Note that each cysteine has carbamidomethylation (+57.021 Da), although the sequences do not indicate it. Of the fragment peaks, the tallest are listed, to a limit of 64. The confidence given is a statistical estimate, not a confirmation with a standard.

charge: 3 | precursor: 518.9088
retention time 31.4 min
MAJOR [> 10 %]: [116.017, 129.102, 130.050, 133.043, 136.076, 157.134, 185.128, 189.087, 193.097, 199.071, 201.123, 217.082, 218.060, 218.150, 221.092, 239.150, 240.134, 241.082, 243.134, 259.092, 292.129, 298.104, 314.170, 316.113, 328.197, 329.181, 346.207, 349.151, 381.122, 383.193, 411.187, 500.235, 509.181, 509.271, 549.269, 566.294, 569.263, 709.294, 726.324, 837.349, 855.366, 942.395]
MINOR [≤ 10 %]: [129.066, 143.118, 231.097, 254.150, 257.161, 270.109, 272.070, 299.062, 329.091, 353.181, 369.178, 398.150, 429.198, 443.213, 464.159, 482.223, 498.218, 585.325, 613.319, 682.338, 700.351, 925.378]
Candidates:
1. ALEEGLSECGYQKA (prob. 99%)
Modified residues: only the fixed ones
Chemical formula: C65H103N17O25S
Error: +0.9 ppm
Explained intensity: 77%
Bonds covered: 11 of 13
Source protein: alanine--glyoxylate transaminase (SMACR_02504, A0A8S8ZFM6)
Residues: 434-447
Organism: Sordaria macrospora
Precursor neutral mass: 1553.705 Da
Order not shown by the fragments: A1-L2, K13-A14
Labelled peaks: 157.134 is a2+; 566.294 is y5+; 726.324 is y6+; 218.150 is y2+; 133.043 is C(cam) immonium; 185.128 is b2+; 136.076 is Y immonium; 329.181 is y3-NH3+; 942.395 is y8+; 381.122 is internal CGY; 316.113 is internal EEG; 199.071 is internal SE-H2O; 500.235 is b5+; 217.082 is internal SE; 193.097 is internal GY-CO; 509.181 is internal CGYQ; 241.082 is internal EE-H2O; 346.207 is y3+; 328.197 is y3-H2O+; 509.271 is y4+; 221.092 is internal GY; 855.366 is y7+; 201.123 is y2-NH3+; 292.129 is internal YQ; 243.134 is internal LE; 837.349 is y7-H2O+; 259.092 is internal EE; 189.087 is internal SE-CO; 709.294 is y6-NH3+; 298.104 is internal EEG-H2O; 218.060 is internal CG; 549.269 is y5-NH3+; 349.151 is internal GYQ; 314.170 is b3+; 585.325 is a6+; 613.319 is b6+; 231.097 is internal EE-CO; 257.161 is internal QK; 482.223 is b5-H2O+; 429.198 is internal LEEG; 682.338 is b7-H2O+; 925.378 is y8-NH3+; 700.351 is b7+; 443.213 is b4+

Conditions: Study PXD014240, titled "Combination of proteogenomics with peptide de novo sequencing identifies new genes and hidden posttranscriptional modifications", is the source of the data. Material from Sordaria macrospora was analysed. The sample: strain: R19027 (wild type); genotype: wild type; genome: PRJNA391581; material: mycelium; time: 7 days; medium: BMM liquid medium; method: trypsin digestion, pH 8. The digesting enzyme was trypsin.